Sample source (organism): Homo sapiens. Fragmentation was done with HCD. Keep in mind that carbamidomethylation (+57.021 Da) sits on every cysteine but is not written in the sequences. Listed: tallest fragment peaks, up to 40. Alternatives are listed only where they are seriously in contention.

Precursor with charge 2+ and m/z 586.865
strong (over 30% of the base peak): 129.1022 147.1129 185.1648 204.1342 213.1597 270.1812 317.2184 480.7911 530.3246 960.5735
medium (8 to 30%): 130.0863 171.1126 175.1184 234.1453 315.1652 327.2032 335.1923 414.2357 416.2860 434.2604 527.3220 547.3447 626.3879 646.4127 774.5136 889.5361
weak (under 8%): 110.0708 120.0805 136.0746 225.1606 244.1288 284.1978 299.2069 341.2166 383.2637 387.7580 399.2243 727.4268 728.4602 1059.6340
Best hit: LVADKVIVTSK, 0.99
Modified residues: none
Molecular formula: C53H97N13O16
Protein match: Endoplasmin (HSP90B1, P14625)
Order not fixed by the main ion series: none
Fragment assignments: {"147.1129": "y1", "234.1453": "y2", "335.1923": "y3", "434.2604": "y4", "547.3447": "y5", "646.4127": "y6", "774.5136": "y7", "387.7580": "y7^2", "889.5361": "y8", "960.5735": "y9", "480.7911": "y9^2", "1059.6340": "y10", "530.3246": "y10^2", "213.1597": "b2", "284.1978": "b3", "399.2243": "b4", "527.3220": "b5", "626.3879": "b6", "129.1022": "y1-H2O", "130.0863": "y1-NH3", "185.1648": "a2", "171.1126": "internal VA", "244.1288": "internal DK", "315.1652": "internal ADK", "414.2357": "internal VADK"}